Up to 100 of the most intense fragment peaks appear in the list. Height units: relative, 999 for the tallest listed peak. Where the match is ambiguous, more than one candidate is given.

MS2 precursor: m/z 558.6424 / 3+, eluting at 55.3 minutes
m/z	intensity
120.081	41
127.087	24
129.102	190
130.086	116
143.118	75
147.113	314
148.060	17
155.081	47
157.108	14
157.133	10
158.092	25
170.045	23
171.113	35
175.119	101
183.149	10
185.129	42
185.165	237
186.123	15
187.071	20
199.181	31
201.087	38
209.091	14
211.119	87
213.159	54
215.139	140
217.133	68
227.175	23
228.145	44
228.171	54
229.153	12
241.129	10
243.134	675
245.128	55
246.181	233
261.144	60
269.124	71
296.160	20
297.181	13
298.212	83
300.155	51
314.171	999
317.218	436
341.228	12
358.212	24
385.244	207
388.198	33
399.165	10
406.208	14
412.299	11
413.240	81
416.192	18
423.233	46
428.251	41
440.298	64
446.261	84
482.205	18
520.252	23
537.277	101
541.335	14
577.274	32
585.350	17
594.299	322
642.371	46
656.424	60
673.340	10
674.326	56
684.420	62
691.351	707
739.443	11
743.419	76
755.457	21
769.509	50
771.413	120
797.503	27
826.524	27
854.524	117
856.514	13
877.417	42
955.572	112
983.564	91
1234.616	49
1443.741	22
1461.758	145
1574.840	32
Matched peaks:
120.08 imm F
157.11 y1-H2O
158.09 y1-NH3
175.12 y1
185.17 a2
213.16 b2
269.12 internal PGN
300.16 internal LGE
341.23 internal IAR
358.21 internal PFL
406.21 y3-NH3
416.19 internal PGNF
423.23 y3
440.30 b4
520.25 y4-NH3
537.28 y4
577.27 y5-NH3
594.30 y5
656.42 a6
673.34 y6-H2O
674.33 y6-NH3
684.42 b6
691.35 y6
769.51 a7
797.50 b7
826.52 a8
854.52 b8
877.42 y8
955.57 a9
983.56 b9
1234.62 y11
1443.74 y13-H2O
1461.76 y13
1574.84 y14
Leading candidate: VIARPFLGEPGNFTR
Confidence: 99%
Modified residues: none; Error: +0.3 ppm; Explained intensity: 37%; Backbone bonds with an ion: 11 of 14; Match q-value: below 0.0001; Source protein: Phosphopentomutase (deoB, A0A0B6AKT0); Precursor neutral mass: 1672.905 Da; Residues the ladder does not order: A3-R4, P5-F6, F13-T14

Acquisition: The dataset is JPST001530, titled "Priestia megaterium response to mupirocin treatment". Organism of origin: Priestia megaterium NBRC 15308 = ATCC 14581. Sample details: strain: NBRC 15308 (ATCC 14581). The proteins had been digested by trypsin. Run on Q Exactive.